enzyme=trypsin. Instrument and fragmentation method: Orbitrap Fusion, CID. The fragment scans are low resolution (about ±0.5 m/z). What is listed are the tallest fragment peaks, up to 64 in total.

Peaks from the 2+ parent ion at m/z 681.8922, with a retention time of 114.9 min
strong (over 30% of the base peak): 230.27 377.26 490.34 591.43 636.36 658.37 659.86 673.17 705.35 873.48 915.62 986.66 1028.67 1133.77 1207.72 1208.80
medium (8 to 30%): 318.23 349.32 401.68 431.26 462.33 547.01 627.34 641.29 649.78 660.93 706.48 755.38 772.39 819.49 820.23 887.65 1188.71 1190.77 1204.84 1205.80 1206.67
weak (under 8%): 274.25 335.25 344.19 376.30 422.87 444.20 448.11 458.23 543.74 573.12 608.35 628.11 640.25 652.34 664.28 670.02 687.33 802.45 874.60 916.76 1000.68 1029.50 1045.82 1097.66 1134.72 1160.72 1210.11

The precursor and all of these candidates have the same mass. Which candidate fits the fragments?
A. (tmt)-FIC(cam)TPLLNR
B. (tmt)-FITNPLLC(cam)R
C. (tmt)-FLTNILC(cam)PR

(B)

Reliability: 99%
Peak identities: 318.23 is y2-NH3; 335.25 is y2; 349.32 is a1; 377.26 is b1; 431.26 is y3-NH3; 448.11 is y3; 462.33 is a2; 490.34 is b2; 591.43 is b3; 641.29 is y5-NH3; 658.37 is y5; 673.17 is precursor-H2O^2+; 687.33 is b4-H2O; 705.35 is b4; 706.48 is b4 isotope; 755.38 is y6-NH3; 772.39 is y6; 802.45 is b5; 873.48 is y7; 874.60 is y7 isotope; 915.62 is b6; 916.76 is b6 isotope; 986.66 is y8; 1000.68 is a7; 1028.67 is b7; 1029.50 is b7 isotope; 1160.72 is a8; 1188.71 is b8